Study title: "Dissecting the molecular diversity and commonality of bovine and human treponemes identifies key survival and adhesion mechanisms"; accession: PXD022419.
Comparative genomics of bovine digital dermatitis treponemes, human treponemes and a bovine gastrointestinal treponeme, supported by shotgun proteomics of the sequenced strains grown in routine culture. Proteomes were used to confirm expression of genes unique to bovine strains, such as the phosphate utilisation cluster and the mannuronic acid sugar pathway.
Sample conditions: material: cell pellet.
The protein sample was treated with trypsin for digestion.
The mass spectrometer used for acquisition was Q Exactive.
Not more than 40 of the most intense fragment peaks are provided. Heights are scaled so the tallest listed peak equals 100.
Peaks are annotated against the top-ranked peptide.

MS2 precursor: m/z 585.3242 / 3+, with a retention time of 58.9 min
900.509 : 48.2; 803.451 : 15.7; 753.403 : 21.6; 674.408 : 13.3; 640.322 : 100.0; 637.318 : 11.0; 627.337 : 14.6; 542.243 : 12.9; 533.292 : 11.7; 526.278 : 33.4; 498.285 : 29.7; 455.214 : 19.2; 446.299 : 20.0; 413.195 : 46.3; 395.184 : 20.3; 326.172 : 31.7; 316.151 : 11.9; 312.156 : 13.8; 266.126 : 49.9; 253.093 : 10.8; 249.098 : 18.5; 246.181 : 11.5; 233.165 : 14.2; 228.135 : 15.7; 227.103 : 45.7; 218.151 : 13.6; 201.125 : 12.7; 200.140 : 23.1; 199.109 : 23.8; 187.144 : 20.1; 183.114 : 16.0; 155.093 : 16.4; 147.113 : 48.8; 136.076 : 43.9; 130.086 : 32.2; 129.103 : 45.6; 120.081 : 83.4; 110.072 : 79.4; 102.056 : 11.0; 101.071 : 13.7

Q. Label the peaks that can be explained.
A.
640.322  b5+
120.081  Imm-F
110.072  Imm-H
266.126  b2+
147.113  y1+
900.509  y8+
413.195  b3+
227.103  int. PE
129.103  y1-H2O+
526.278  b4+
130.086  y1-NH3+
326.172  int. PEV
498.285  a4+
199.109  int. TP
200.140  int. IN-CO
753.403  b6+
395.184  b3-H2O+
446.299  y4+
455.214  int. PEVE
249.098  b2-NH3+
183.114  int. SL-H2O
803.451  y7+
228.135  int. IN
312.156  b5-NH3++
101.071  Imm-Q
674.408  y6+
542.243  int. PEVES
201.125  int. SL
316.151  int. VES
246.181  y2+
102.056  Imm-E

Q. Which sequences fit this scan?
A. HQFINITPEVESLVK
Estimated confidence: 99%
Alternatives: n/a

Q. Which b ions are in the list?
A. b2, b3, b4, b5 and b6.

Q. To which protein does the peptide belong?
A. Secondary thiamine-phosphate synthase enzyme (FUT82_06740, A0A0B7GQJ0, Treponema phagedenis), residues 16 to 30.

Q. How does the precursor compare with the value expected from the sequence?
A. The calculated value is m/z 585.3210, and the resulting error is +5.5 ppm.

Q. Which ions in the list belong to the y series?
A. y1, y2, y4, y6, y7 and y8.